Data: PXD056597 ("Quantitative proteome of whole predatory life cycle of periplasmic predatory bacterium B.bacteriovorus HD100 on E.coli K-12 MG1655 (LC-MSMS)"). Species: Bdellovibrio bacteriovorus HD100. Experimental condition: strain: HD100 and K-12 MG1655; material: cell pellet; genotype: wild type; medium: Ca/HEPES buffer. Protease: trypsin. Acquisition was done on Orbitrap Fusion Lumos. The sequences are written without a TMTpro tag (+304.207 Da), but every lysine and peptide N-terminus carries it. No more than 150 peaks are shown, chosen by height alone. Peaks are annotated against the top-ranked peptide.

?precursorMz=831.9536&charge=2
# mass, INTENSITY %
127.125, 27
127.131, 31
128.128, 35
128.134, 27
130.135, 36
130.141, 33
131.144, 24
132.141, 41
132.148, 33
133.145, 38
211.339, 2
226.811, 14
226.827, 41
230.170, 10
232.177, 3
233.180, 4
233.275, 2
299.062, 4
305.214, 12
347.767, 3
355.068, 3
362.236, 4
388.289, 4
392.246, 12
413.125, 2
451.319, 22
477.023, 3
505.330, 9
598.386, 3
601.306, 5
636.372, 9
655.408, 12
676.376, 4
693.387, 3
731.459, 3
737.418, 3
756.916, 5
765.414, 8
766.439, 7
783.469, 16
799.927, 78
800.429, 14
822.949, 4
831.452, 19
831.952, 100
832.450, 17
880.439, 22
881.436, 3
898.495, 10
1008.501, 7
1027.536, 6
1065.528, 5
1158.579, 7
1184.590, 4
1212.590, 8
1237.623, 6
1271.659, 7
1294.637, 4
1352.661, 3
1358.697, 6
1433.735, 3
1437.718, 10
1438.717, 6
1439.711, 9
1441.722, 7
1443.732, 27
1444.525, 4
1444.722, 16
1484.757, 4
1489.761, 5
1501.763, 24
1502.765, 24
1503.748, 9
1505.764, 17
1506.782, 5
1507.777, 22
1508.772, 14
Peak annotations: 451.32: y1; 598.39: y2; 655.41: y3; 783.47: y4; 898.50: y5; 1027.54: y6; 1158.58: y7; 1271.66: y8; 392.25: b1; 505.33: b2; 636.37: b3; 765.41: b4; 880.44: b5; 1008.50: b6; 1065.53: b7; 1212.59: b8; 766.44: y4-NH3; 737.42: a4; 1184.59: a8; 822.95: parent-H2O++; 831.95: parent++; 305.21: intact tag; 127.13: reporter; 127.13: reporter; 128.13: reporter; 128.13: reporter; 130.14: reporter; 130.14: reporter; 131.14: reporter; 132.14: reporter; 132.15: reporter; 133.15: reporter; 832.45: parent++ isotope; 881.44: b5 isotope
Top hit: SLMEDQGFK
Probability: 99%
Alternative assignments: none
Calculated mass: 1661.8944 Da
Error: -1.0 ppm
Cleavages seen: 8 of 8
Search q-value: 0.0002
Source protein: D-alanyl-D-alanine dipeptidase (aad, Q6MJW2)
Taxon: Bdellovibrio bacteriovorus
Observed mass: 1661.893 Da
Order not shown by the fragments: none